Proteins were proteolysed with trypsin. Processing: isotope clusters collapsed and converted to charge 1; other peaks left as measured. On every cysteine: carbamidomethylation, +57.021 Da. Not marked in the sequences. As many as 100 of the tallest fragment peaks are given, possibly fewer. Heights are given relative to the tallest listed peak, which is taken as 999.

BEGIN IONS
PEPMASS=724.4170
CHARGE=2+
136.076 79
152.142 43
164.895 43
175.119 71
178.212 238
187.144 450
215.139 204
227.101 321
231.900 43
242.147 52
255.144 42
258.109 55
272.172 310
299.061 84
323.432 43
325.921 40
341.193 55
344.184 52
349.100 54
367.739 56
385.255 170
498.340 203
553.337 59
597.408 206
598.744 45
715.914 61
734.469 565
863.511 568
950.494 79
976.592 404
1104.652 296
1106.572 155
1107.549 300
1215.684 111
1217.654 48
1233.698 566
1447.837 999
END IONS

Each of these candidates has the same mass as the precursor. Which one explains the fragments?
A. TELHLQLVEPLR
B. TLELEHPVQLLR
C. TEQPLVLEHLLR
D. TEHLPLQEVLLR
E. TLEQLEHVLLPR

Best fit: E

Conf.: secure
Fragment matches: y1 +R 175.119; y2 +P 272.172; y3 +L 385.255; y4 +L 498.340; y5 +V 597.408; y6 +H 734.469; y6²⁺ 367.739; y7 +E 863.511; y8 +L 976.592; y9 +Q 1104.652; y10 +E 1233.698; b2 +TL 215.139; b3 +E 344.184; b8 950.494; y2-NH3 255.144; y10-H2O 1215.684; a2 187.144; prec 1447.837; EQ internal 258.109